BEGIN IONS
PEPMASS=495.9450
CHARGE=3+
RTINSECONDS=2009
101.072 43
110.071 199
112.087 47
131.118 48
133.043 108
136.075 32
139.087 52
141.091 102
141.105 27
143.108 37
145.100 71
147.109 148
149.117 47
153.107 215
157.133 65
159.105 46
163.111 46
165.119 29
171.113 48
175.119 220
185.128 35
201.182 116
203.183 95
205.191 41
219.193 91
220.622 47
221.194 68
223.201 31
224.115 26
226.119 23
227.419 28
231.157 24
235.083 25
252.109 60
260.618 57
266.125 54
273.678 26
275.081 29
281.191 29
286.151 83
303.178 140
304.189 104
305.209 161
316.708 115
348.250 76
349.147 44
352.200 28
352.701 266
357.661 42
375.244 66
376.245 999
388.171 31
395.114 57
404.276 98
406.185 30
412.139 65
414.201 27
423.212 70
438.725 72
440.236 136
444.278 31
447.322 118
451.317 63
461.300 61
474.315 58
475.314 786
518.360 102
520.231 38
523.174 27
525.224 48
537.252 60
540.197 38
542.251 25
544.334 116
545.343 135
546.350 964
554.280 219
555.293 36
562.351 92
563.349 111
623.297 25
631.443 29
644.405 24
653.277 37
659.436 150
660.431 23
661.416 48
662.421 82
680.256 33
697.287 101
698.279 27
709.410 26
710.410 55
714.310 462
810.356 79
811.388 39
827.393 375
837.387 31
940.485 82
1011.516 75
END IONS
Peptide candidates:
- [iTRAQ8plex]-AVAILC[Carbamidomethyl]NHQR (prob. 99%)
Chemical formula: C56[13C]7H108N21[15N]O17S
Share of listed intensity explained: 62%
Bonds covered: 9 of 9
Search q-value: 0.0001
Neutral mass: 1484.813 Da
Peak labels: y1 175.119; y2 303.178; y3 440.236; y3^2 220.622; y4 554.280; y5 714.310; y5^2 357.661; y6 827.393; y6^2 414.201; y7 940.485; y8 1011.516; b1 376.245; b2 475.314; b3 546.350; b4 659.436; y2-NH3 286.151; y3-NH3 423.212; y4-NH3 537.252; y5-NH3 697.287; y5-NH3^2 349.147; a1 348.250; a2 447.322; a3 518.360; a4 631.443; int. AI-CO 157.133; int. VA 171.113; int. AI 185.128; int. NH-CO 224.115; int. NH 252.109; int. HQ 266.125; int. C[Carbamidomethyl]N 275.081; int. C[Carbamidomethyl]NH 412.139; int. LC[Carbamidomethyl]NH 525.224; int. C[Carbamidomethyl]NHQ 540.197; immonium Q 101.072; immonium H 110.071; immonium R-NH3 112.087; immonium C(cam) 133.043

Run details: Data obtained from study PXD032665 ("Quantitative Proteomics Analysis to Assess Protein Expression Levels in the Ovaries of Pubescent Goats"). organism=Capra hircus. Experimental condition: strain: Anhui white goat; material: ovary; itraq mix: prepubertal and pubertal ovaries. The sample was digested using trypsin. Mass spectrometer: Q Exactive HF.